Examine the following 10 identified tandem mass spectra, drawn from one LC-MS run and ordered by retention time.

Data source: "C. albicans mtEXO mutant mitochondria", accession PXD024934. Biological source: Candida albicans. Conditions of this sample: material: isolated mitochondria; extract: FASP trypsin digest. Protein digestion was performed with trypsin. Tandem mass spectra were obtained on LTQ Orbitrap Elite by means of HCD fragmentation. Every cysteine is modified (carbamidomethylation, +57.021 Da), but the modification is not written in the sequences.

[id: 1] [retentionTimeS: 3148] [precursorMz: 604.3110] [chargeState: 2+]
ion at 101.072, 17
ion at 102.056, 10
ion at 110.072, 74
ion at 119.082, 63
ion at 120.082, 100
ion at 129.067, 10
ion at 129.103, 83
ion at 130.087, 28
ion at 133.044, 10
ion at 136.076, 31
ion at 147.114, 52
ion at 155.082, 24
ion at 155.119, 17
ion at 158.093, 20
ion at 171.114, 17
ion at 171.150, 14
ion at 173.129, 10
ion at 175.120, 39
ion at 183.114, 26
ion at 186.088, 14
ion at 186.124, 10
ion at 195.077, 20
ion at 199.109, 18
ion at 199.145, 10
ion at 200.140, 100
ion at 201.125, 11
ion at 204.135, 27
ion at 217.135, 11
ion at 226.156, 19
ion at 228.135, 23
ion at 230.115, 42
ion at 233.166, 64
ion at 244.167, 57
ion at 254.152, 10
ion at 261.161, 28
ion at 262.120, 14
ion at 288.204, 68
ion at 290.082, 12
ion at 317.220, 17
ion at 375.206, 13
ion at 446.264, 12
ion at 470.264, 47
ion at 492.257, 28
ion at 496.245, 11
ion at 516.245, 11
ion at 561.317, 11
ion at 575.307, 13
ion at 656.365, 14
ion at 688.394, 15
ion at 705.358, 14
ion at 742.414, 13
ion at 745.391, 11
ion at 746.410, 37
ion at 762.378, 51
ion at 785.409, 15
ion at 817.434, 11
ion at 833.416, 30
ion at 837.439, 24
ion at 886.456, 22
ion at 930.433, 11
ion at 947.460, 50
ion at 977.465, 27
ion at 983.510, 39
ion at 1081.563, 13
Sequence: LFNAGSTNDIR
Conf.: very high, 99%
Not ruled out: n/a
Formula: C51H82N16O18
Precursor mass error: +6.7 ppm
Fragment assignments:
mz,ion
120.082,F immonium
158.093,y1-NH3+
175.120,y1+
233.166,a2+
261.161,b2+
288.204,y2+
375.206,b3+
705.358,y6+
762.378,y7+
833.416,y8+
930.433,y9-NH3+
947.460,y9+

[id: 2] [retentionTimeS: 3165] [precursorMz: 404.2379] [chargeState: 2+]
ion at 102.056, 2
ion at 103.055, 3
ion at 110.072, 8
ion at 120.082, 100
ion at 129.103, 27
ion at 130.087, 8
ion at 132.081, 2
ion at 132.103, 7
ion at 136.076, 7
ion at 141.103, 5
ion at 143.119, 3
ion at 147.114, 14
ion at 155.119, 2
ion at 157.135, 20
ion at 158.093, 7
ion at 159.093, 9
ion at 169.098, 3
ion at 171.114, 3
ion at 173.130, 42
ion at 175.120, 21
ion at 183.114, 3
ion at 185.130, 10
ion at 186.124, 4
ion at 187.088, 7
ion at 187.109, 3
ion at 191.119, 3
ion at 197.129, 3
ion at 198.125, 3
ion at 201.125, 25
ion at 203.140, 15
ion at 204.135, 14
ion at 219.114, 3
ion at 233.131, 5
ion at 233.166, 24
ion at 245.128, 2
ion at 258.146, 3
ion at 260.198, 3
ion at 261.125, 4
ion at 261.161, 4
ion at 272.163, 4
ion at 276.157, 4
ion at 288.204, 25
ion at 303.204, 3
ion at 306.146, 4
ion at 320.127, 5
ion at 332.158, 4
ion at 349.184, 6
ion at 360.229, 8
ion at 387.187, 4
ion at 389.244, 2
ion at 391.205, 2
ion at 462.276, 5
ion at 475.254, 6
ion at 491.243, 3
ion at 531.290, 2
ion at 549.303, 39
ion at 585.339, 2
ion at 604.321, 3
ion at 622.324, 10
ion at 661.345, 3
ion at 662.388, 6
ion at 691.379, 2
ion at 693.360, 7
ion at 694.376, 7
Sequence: ISAFLEK
Conf.: very high, 99%
Not ruled out: n/a
Formula: C38H62N8O11
Precursor mass error: +9.2 ppm
Fragment assignments:
mz,ion
102.056,E immonium
120.082,F immonium
129.103,y1-H2O+
130.087,y1-NH3+
147.114,y1+
173.130,a2+
183.114,b2-H2O+
201.125,b2+
258.146,y2-H2O+
272.163,b3+
276.157,y2+
306.146,int. SAF
389.244,y3+
694.376,y6+

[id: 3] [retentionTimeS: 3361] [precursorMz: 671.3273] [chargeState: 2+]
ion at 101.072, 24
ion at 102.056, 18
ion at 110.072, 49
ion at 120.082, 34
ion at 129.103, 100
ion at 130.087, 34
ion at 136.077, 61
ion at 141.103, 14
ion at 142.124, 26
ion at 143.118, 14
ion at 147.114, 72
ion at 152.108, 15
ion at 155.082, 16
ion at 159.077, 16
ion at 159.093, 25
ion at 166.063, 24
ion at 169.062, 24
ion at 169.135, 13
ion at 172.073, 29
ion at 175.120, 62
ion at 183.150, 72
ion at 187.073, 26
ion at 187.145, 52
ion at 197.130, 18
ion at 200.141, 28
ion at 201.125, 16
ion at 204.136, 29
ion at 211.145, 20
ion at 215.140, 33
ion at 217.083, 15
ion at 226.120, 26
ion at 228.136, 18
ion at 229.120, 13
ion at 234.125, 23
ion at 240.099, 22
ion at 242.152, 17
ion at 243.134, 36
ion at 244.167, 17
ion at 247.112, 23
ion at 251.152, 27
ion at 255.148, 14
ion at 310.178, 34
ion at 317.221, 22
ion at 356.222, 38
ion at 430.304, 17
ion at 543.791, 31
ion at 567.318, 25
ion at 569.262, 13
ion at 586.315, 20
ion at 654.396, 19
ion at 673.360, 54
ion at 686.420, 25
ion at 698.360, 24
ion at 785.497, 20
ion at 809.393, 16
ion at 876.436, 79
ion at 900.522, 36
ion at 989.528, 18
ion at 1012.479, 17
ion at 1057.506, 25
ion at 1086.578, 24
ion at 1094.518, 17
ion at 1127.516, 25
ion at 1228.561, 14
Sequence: LTDGEQMGSIYK
Conf.: very high, 99%
Not ruled out: n/a
Formula: C57H92N14O21S
Precursor mass error: +8.8 ppm
Fragment assignments:
mz,ion
101.072,Q immonium
102.056,E immonium
129.103,y1-H2O+
130.087,y1-NH3+
136.077,Y immonium
147.114,y1+
187.145,a2+
197.130,b2-H2O+
215.140,b2+
310.178,y2+
567.318,y5+
698.360,y6+
809.393,y7-NH3+
1012.479,y9+
1127.516,y10+
1228.561,y11+

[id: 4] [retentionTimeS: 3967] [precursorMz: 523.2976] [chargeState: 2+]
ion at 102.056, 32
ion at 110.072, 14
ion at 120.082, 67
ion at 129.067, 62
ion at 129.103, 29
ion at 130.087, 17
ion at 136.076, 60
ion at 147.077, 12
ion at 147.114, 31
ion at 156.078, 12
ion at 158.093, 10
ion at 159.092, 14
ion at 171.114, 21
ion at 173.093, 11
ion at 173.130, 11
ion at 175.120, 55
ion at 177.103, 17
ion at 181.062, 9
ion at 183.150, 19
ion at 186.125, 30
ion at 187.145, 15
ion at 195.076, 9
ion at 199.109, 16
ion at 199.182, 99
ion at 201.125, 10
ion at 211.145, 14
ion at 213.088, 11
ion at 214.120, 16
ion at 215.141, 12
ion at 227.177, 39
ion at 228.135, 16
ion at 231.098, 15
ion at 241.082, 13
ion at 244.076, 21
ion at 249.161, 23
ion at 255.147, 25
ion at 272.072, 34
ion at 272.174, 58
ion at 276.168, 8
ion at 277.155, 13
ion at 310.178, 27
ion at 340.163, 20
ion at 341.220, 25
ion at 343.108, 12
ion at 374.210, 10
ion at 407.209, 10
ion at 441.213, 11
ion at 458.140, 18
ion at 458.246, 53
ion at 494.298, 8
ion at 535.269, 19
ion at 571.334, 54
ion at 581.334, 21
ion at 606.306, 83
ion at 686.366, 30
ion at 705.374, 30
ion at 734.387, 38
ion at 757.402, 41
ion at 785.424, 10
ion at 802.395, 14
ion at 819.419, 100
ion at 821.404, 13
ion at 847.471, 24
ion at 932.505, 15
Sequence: LLNVAQMTR
Conf.: very high, 99%
Not ruled out: n/a
Formula: C44H80N14O13S
Precursor mass error: +5.4 ppm
Fragment assignments:
mz,ion
158.093,y1-NH3+
175.120,y1+
199.182,a2+
227.177,b2+
276.168,y2+
341.220,b3+
407.209,y3+
458.246,y8-NH3++
494.298,b5-NH3+
535.269,y4+
606.306,y5+
705.374,y6+
802.395,y7-NH3+
819.419,y7+
932.505,y8+

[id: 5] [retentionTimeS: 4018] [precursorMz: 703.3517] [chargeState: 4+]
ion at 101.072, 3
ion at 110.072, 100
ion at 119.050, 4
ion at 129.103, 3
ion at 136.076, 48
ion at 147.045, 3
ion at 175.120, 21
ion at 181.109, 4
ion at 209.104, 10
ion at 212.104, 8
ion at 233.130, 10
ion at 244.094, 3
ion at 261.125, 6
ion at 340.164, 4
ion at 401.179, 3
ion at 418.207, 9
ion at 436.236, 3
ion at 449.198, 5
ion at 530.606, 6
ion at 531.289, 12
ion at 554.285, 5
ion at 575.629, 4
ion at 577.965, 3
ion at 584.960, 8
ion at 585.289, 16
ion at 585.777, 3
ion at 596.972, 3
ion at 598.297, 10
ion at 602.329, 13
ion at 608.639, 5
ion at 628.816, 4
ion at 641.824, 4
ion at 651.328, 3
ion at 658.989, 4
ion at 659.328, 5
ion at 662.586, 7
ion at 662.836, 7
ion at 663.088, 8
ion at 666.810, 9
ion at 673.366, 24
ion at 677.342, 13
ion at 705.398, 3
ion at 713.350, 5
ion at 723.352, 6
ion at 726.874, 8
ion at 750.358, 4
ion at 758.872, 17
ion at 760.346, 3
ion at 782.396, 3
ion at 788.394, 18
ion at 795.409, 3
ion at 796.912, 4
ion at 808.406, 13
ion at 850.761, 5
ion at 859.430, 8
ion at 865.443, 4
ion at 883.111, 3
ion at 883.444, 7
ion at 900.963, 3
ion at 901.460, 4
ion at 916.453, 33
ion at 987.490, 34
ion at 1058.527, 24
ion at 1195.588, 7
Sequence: YPNQQEHLAHNIAVHAAGADAAIQDR
Conf.: very high, 99%
Not ruled out: n/a
Formula: C120H184N40O39
Precursor mass error: +4.7 ppm
Fragment assignments:
mz,ion
101.072,Q immonium
110.072,H immonium
136.076,Y immonium
175.120,y1+
181.109,int. AH-CO
209.104,int. AH
212.104,int. PN
233.130,a2+
244.094,int. QD
261.125,b2+
340.164,int. PNQ
401.179,y3-NH3+
418.207,y3+
436.236,int. LAHN
449.198,b7++
531.289,y4+
584.960,b15+++
585.289,b15+++ M+1
598.297,y12++
602.329,y5+
608.639,b16+++
651.328,b18+++
662.586,y25++++
662.836,y25++++ M+1
663.088,y25++++ M+2
666.810,b11++
673.366,y6+
713.350,b20+++
723.352,b12++
750.358,b13-NH3++
758.872,b13++
788.394,y7+
796.912,y16++
808.406,b14++
850.761,y24+++
859.430,y8+
865.443,y17++
883.111,y25+++
883.444,y25+++ M+1
900.963,y18++
901.460,y18++ M+1
916.453,y9+
987.490,y10+
1058.527,y11+
1195.588,y12+

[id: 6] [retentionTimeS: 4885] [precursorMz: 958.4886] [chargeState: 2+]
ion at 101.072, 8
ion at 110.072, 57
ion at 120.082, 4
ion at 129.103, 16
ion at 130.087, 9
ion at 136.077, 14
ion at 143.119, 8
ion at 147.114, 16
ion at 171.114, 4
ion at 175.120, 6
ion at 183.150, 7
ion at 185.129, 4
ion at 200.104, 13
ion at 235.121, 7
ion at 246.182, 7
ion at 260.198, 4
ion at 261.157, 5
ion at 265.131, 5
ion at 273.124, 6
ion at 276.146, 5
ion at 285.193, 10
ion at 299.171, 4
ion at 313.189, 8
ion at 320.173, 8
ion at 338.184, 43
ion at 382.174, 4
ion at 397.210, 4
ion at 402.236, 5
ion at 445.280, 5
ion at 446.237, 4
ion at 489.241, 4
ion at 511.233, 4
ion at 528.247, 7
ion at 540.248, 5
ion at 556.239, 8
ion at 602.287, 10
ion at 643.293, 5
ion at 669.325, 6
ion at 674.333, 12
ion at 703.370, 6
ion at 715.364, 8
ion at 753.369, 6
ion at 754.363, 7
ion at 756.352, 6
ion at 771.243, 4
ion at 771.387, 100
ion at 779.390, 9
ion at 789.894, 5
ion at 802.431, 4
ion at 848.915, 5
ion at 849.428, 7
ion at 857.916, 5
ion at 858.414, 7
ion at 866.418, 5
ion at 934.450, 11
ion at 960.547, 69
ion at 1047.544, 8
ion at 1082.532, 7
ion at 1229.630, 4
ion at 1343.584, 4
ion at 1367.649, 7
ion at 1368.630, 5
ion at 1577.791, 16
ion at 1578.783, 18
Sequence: AAGIQAGSNVLYPPMNAGGK
Conf.: high, 90%
Not ruled out: n/a
Formula: C83H134N24O26S
Precursor mass error: +0.2 ppm
Fragment assignments:
mz,ion
101.072,Q immonium
129.103,y1-H2O+
130.087,y1-NH3+
136.077,Y immonium
147.114,y1+
200.104,b3+
261.157,y3+
285.193,a4+
299.171,int. GIQ
313.189,b4+
446.237,y5+
511.233,int. PPMNA
674.333,y7+
754.363,y8-NH3+
771.387,y8+
934.450,y9+
1047.544,y10+

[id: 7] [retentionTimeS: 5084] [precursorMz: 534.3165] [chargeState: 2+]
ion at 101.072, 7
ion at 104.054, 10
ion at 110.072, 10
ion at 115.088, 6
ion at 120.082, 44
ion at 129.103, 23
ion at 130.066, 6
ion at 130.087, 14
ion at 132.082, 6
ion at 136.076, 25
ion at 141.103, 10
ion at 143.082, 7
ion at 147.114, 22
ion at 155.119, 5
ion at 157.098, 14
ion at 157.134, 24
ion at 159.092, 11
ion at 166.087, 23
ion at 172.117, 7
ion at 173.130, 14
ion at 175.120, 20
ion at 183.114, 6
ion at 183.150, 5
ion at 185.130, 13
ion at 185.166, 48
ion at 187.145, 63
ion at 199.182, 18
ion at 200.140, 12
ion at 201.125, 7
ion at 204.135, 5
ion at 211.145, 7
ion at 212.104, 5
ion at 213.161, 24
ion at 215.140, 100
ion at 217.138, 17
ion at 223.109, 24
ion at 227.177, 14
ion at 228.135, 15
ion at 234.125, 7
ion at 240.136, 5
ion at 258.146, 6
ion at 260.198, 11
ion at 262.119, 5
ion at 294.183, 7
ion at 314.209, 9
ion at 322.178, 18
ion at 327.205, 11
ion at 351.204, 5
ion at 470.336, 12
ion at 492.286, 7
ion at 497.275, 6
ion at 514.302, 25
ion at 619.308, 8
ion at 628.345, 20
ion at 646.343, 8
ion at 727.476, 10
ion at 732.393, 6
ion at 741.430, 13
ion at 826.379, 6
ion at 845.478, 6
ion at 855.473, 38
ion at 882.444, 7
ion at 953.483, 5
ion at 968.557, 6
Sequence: VLNLNPLER
Conf.: very high, 99%
Not ruled out: n/a
Formula: C47H82N14O14
Precursor mass error: +4.6 ppm
Fragment assignments:
mz,ion
175.120,y1+
185.166,a2+
213.161,b2+
327.205,b3+
497.275,y4-NH3+
514.302,y4+
628.345,y5+
741.430,y6+
855.473,y7+
968.557,y8+

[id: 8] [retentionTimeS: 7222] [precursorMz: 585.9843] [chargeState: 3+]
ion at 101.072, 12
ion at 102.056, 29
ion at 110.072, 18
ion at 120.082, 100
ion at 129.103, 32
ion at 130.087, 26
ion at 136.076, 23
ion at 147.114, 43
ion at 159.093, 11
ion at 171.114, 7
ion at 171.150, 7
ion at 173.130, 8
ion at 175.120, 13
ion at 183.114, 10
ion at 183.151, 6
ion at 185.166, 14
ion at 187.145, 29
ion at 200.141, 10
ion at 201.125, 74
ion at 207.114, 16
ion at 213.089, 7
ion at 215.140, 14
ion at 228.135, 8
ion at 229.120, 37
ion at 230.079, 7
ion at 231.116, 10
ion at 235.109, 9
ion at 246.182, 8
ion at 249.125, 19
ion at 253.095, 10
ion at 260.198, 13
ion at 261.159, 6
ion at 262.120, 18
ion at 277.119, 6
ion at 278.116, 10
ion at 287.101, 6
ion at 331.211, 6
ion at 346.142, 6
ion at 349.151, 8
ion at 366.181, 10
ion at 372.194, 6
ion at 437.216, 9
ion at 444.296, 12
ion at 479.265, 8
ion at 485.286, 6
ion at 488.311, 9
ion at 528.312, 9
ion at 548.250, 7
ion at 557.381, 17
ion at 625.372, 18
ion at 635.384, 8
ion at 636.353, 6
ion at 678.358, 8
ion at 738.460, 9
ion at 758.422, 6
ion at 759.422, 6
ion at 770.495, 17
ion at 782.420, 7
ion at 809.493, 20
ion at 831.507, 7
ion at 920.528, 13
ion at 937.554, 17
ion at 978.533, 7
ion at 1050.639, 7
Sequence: VEESFNIQAIHDILK
Conf.: very high, 99%
Not ruled out: n/a
Formula: C79H126N20O25
Precursor mass error: +6.1 ppm
Fragment assignments:
mz,ion
101.072,Q immonium
102.056,E immonium
110.072,H immonium
120.082,F immonium
129.103,y1-H2O+
130.087,y1-NH3+
147.114,y1+
187.145,y3++
200.141,int. NI-CO
201.125,a2+
207.114,int. SF-CO
228.135,int. NI
229.120,b2+
235.109,int. SF
253.095,int. HD
260.198,y2+
262.120,int. FN
349.151,int. SFN
366.181,int. IHD
437.216,int. AIHD
479.265,int. IHDI
488.311,y4+
625.372,y5+
738.460,y6+
809.493,y7+
920.528,y8-NH3+
937.554,y8+
1050.639,y9+

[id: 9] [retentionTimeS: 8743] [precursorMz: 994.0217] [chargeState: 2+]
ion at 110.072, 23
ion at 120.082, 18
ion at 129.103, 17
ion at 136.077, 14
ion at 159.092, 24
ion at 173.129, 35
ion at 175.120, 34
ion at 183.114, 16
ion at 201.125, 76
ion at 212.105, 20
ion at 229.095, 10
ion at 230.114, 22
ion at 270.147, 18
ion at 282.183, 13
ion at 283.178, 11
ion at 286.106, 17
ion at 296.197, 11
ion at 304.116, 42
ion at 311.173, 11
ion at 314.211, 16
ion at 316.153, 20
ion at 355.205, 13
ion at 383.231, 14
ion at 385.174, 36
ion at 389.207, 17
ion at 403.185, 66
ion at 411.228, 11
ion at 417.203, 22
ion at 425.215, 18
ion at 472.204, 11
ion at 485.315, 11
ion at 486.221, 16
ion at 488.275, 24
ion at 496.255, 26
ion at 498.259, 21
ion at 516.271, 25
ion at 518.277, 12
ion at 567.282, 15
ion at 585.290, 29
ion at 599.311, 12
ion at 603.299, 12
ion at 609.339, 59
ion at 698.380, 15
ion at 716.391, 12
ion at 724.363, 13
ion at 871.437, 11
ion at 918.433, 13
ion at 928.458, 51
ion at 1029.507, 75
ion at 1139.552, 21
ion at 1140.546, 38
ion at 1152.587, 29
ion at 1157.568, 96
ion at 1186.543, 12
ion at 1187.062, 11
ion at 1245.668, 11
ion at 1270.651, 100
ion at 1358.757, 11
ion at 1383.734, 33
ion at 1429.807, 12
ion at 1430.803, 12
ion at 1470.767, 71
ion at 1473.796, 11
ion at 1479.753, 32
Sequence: VTSDISLIQTGFDIASYR picked at isotope +1
Conf.: high, 90%
Not ruled out: n/a
Formula: C88H140N22O30
Fragment assignments:
mz,ion
120.082,F immonium
136.077,Y immonium
173.129,a2+
175.120,y1+
183.114,b2-H2O+
201.125,b2+
212.105,int. QT-H2O
230.114,int. QT
270.147,b3-H2O+
286.106,int. TSD-H2O
296.197,int. ISL-H2O
304.116,int. TSD
314.211,int. ISL
316.153,int. SDI
385.174,b4-H2O+
403.185,b4+
417.203,int. TSDI
425.215,y3+
488.275,a5+
496.255,y4+
498.259,b5-H2O+
516.271,b5+
585.290,b6-H2O+
603.299,b6+
609.339,y5+
698.380,b7-H2O+
716.391,b7+
724.363,y6+
871.437,y7+
928.458,y8+
1029.507,y9+
1139.552,y10-H2O+
1140.546,y10-NH3+
1157.568,y10+
1270.651,y11+
1383.734,y12+
1470.767,y13+

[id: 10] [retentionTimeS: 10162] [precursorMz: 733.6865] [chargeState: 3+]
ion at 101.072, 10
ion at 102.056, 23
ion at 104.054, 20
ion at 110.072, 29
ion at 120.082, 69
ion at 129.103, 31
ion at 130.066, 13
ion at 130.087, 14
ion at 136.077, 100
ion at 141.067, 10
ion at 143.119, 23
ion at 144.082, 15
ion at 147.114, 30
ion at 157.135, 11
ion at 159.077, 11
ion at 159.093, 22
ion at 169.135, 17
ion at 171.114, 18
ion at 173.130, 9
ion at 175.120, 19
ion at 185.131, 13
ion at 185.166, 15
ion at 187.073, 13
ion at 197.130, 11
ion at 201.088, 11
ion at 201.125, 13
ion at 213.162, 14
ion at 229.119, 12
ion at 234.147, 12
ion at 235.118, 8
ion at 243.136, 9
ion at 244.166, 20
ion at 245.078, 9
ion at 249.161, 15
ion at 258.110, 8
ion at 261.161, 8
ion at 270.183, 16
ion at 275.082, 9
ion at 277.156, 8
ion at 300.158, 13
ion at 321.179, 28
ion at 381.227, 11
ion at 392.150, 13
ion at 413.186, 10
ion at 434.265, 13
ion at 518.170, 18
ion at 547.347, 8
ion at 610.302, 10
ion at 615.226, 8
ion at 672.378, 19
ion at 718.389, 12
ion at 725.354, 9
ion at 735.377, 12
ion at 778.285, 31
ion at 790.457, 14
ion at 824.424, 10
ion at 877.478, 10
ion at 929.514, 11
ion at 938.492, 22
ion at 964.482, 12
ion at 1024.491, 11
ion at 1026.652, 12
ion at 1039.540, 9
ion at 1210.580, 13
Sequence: NCQDPYLADALDEFLLSSK
Conf.: very high, 99%
Not ruled out: n/a
Formula: C96H147N23O34S
Precursor mass error: +8.0 ppm
Fragment assignments:
mz,ion
101.072,Q immonium
102.056,E immonium
120.082,F immonium
129.103,y1-H2O+
130.087,y1-NH3+
136.077,Y immonium
147.114,y1+
234.147,y2+
258.110,int. ADA
275.082,b2+
300.158,int. LAD
321.179,y3+
392.150,int. DEF
434.265,y4+
518.170,b4+
547.347,y5+
615.226,b5+
778.285,b6+
938.492,y8+